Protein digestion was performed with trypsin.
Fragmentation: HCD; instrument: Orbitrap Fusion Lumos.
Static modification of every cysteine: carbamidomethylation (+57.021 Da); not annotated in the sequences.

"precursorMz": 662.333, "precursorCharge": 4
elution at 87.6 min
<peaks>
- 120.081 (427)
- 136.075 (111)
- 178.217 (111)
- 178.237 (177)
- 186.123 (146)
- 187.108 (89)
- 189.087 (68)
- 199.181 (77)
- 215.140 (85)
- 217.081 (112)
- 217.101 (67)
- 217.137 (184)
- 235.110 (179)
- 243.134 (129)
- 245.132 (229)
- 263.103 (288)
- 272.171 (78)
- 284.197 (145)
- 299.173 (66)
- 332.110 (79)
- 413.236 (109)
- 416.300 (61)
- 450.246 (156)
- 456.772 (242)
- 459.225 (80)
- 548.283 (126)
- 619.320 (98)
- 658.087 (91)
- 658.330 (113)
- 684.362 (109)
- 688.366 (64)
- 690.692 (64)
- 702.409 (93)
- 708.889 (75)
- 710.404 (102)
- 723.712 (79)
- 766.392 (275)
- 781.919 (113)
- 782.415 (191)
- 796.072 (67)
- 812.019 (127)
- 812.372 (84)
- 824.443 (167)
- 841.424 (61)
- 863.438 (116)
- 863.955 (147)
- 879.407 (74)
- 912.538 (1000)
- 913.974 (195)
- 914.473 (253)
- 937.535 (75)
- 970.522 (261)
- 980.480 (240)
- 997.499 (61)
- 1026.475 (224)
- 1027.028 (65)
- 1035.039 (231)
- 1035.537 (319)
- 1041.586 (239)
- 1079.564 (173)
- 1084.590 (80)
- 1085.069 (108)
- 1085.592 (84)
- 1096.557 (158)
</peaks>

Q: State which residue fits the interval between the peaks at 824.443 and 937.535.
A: Spacing 113.092 -> leucine or isoleucine (L/I), residue mass 113.084.

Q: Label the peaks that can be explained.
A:
- y(3) +IRK, 416.300
- y(5) +YM, 710.404
- y(6) +N, 824.443
- y(7) +L, 937.535
- y(13)^2, 781.919
- y(15)^2 +TY, 913.974
- y(16)^2 +L, 970.522
- y(17)^2 +E, 1035.039
- b(2) +FD, 263.103
- a(2), 235.110
- internal-GIL, 284.197
- internal-DTD, 332.110
- F immonium, 120.081
- Y immonium, 136.075
- y(13)^2 13C, 782.415
- y(15)^2 13C, 914.473
- y(17)^2 13C, 1035.537

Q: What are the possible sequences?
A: FDTDVELTYFHNGGILNYMIRK [secure]